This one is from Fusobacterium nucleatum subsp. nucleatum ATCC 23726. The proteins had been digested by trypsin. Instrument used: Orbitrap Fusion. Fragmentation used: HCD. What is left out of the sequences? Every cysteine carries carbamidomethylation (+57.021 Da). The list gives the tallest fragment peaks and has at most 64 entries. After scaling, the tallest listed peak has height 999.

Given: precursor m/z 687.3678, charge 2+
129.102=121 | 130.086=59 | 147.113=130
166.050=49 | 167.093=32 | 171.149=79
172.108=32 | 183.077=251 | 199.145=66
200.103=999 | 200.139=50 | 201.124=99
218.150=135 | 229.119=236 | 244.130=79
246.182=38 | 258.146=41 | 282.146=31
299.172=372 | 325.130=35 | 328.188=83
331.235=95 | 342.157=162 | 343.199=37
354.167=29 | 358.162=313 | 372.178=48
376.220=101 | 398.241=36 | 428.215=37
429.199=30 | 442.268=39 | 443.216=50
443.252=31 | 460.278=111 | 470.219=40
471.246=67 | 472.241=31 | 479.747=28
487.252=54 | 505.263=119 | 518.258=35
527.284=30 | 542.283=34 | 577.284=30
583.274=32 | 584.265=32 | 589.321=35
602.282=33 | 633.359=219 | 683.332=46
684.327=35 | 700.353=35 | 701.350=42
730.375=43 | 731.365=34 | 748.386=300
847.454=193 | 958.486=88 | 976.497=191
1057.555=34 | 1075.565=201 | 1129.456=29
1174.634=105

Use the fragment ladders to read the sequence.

The precursor, m/z 687.3678 with charge state 2+, has neutral mass 1372.721 Da.

y series, C-terminal residue first, counted from water plus a proton (19.018):
y1 147.113: +128.095 = K
y3 376.220: +229.107 = a gap, perhaps Q + T
y4 505.263: +129.043 = E
y5 633.359: +128.096 = K
y6 748.386: +115.027 = a gap consistent with D
y7 847.454: +99.068 = V
y8 976.497: +129.043 = E
y9 1075.565: +99.068 = V
y10 1174.634: +99.069 = V
Taking the last y ion from MH+ leaves 199.09 = a gap, perhaps A + Q

b series from the N-terminal end, starting value H+ (1.007):
b2 200.103: +199.096 = a gap, perhaps A + Q
b3 299.172: +99.069 = V
b4 398.241: +99.069 = V
b5 527.284: +129.043 = E

Sequence with mass gaps: {199.096}VVEV{115.027}KE{229.107}K.

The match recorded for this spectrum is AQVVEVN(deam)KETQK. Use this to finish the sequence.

AQ accounts for the 199.096 gap (calc. 199.096).
N(deam) accounts for the 115.027 gap (calc. 115.027).
TQ accounts for the 229.107 gap (calc. 229.106).
The whole peptide comes to 1372.720 Da, against 1372.721 measured.

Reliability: 98%
Marked peaks:
129.102,y1-H2O
130.086,y1-NH3
147.113,y1
171.149,internal VV-CO
172.108,a2
183.077,b2-NH3
199.145,internal VV
200.103,b2
201.124,internal VE-CO
229.119,internal VE
244.130,internal N(deam)K
258.146,y2-NH3
282.146,b3-NH3
299.172,b3
328.188,internal VVE
343.199,internal VN(deam)K
376.220,y3
398.241,b4
443.216,internal VEVN(deam)
472.241,internal EVN(deam)K
479.747,y8-H2O++
487.252,y4-H2O
505.263,y4
527.284,b5
633.359,y5
730.375,y6-H2O
731.365,y6-NH3
748.386,y6
847.454,y7
958.486,y8-H2O
976.497,y8
1057.555,y9-H2O
1075.565,y9
1174.634,y10